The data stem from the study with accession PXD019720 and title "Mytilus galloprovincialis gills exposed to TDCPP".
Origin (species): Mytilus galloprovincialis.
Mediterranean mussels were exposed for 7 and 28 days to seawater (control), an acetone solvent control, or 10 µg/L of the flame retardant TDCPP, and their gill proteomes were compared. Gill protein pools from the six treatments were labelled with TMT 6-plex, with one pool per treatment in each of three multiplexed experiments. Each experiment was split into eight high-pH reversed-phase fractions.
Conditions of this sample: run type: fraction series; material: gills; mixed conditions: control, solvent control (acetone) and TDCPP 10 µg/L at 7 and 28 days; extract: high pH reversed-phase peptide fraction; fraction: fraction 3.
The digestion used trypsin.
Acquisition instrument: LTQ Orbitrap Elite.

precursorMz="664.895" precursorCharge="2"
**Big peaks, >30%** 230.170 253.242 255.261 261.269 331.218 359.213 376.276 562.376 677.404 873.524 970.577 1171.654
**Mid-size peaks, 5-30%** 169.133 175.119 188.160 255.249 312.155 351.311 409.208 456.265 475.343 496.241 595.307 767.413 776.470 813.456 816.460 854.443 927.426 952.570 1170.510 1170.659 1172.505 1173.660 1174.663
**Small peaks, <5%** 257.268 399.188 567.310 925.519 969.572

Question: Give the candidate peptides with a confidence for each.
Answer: (tmt)-EPPVDSVK(tmt)
How sure: 0.99

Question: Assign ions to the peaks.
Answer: tag ion at 230.17; int(PVD) at 312.16; a1 at 331.22; b1 at 359.21; y1 at 376.28; int(PVDS) at 399.19; int(PPVD) at 409.21; b2 at 456.27; y2 at 475.34; int(PPVDS) at 496.24; y3 at 562.38; int(PPVDSV) at 595.31; y4 at 677.40; b5 at 767.41; y5 at 776.47; b6 at 854.44; y6 at 873.52; y7-18 at 952.57; y7 at 970.58

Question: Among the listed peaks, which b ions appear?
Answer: b1, b2, b5 and b6.